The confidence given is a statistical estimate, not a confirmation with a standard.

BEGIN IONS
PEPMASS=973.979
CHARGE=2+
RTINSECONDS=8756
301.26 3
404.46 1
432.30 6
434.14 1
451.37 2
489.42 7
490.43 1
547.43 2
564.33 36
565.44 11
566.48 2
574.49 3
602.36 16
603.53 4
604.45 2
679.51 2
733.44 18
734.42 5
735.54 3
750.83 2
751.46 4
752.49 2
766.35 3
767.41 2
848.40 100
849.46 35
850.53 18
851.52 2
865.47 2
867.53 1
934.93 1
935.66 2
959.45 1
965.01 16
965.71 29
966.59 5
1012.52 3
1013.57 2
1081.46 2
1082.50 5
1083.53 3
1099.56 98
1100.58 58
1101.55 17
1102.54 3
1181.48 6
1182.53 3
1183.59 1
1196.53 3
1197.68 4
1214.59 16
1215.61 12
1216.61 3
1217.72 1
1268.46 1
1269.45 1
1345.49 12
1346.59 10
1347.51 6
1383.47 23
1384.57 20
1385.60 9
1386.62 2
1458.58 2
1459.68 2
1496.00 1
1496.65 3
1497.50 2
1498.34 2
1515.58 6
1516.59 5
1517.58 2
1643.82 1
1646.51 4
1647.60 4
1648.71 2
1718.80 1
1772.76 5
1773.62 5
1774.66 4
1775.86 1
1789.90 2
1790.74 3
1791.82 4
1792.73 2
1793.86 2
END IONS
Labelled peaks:
y4 564.33
y6 766.35
y8 1012.52
y9 1099.56
y10 1214.59
y11 1345.49
y12 1458.58
y13 1515.58
b1 301.26
b2 432.30
b3 489.42
b4 602.36
b5 733.44
b6 848.40
b7 935.66
b9 1181.48
b11 1383.47
b12 1496.65
b13 1643.82
b14 1772.76
y10-H2O 1196.53
y10-NH3 1197.68
a4 574.49
precursor-H2O²⁺ 965.01
precursor-NH3²⁺ 965.71
b3 M+1 490.43
y4 M+1 565.44
b4 M+1 603.53
b5 M+1 734.42
y6 M+1 767.41
b6 M+1 849.46
y8 M+1 1013.57
y9 M+1 1100.58
b9 M+1 1182.53
y10 M+1 1215.61
y11 M+1 1346.59
b11 M+1 1384.57
y12 M+1 1459.68
b12 M+1 1497.50
y13 M+1 1516.59
b14 M+1 1773.62
Sequences that fit:
#1 [+229.1629]-AMGIMN[+0.9840]SFVSDIFER: 99%
Modified residues: a TMT 6/10/11-plex tag on the N-terminus and deamidation on N6; Matched intensity: 81%; Precursor neutral mass: 1945.943 Da; Residues the ladder does not order: F8-V9, S10-D11

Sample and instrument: Source organism: Sparus aurata. The study asks whether gilthead seabream spermatozoa synthesise proteins during post-testicular maturation. Germ cells and spermatozoa at successive stages (testicular haploid germ cells, intratesticular, excurrent duct and ejaculated sperm) were compared by TMT quantitative proteomics, complemented by in vitro incubation, motility assays and polysome profiling. Protease for the digest: trypsin. The technique used to fragment the peptides was CID. Fragments were measured at unit resolution, so match them within 0.5 m/z.